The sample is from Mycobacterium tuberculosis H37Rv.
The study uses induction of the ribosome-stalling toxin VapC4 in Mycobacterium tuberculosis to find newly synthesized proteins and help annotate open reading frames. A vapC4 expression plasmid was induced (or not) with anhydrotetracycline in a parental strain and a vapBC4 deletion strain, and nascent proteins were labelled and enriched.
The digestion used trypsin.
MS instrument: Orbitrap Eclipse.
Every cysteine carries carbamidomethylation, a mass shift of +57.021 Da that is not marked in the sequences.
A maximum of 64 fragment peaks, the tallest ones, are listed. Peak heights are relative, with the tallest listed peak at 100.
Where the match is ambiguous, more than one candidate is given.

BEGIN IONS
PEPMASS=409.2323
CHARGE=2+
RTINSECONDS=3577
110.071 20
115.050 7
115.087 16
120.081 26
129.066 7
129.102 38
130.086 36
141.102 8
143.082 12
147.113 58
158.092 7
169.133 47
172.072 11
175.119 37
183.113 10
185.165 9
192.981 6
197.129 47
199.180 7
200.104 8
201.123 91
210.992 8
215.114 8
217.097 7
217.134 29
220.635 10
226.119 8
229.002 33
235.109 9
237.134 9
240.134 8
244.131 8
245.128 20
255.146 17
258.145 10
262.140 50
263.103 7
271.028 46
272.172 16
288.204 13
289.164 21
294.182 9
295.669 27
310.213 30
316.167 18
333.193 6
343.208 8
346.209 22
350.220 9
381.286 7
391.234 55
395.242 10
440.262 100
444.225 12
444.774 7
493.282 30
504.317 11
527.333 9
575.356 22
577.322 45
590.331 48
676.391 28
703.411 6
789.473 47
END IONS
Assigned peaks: 147.11: y1 +K; 294.18: y2 +F; 391.23: y3 +P; 504.32: y4 +L; 575.36: y5 +A; 703.41: y7 +GA; 115.05: b2 +GG; 172.07: b3 +G; 129.10: y1-H2O; 130.09: y1-NH3; 120.08: imm F
Plausible peptides:
1. GGGAALPFK (confident)
Formula: C38H60N10O10
Calculated mass: 816.4494 Da
Precursor mass error: +0.8 ppm
Bonds covered: 7 of 8
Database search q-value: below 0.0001
Source protein: Probable tRNA-dihydrouridine synthase (dus, P9WNS7)
Observed mass: 816.450 Da
Order not fixed by the main ion series: none
Probable second peptide in the scan: AAVPVLVHPAPR, 3+, precursor 409.58. Ions: 143.08: b2; 175.12: y1; 272.17: y2; 343.21: y3; 440.26: y4; 577.32: y5; 676.39: y6; 789.47: y7